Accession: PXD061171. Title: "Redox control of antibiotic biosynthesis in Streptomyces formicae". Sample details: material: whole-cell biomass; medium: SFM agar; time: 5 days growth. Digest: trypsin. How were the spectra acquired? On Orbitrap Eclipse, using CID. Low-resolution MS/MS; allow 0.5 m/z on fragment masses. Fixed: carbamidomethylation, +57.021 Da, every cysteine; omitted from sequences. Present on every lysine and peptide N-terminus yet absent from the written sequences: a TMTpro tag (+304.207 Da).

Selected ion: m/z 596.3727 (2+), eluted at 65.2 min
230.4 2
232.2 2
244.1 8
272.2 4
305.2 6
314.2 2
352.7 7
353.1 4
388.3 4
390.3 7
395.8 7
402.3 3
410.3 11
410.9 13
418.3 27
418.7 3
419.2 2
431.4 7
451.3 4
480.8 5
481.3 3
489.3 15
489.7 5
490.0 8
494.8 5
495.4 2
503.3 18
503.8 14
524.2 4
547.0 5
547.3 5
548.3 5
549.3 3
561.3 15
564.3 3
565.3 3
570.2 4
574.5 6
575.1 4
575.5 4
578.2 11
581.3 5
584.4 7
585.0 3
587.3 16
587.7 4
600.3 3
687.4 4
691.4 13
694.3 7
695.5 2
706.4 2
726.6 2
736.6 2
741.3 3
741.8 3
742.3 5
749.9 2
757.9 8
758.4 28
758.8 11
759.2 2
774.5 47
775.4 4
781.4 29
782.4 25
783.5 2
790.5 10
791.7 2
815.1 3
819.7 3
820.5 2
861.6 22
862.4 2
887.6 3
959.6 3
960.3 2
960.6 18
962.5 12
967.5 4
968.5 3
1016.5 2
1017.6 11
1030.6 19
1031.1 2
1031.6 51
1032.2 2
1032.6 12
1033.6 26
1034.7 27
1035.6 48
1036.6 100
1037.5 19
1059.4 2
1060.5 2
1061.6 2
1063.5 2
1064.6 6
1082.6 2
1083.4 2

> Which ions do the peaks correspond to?
232.2 y2 +GR | 402.3 y4 +AV | 600.3 y6 +VV | 687.4 y7 +S | 774.5 y8 +S | 418.3 b1 +I | 691.4 b4 +SSV | 790.5 b5 +V | 861.6 b6 +A | 960.6 b7 +V | 1017.6 b8 +G | 314.2 y3-17 | 390.3 a1 | 564.3 a3 | 587.3 p-18^2 | 775.4 y8+i | 791.7 b5+i

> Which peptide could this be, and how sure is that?
  ISSVVAVGR - very high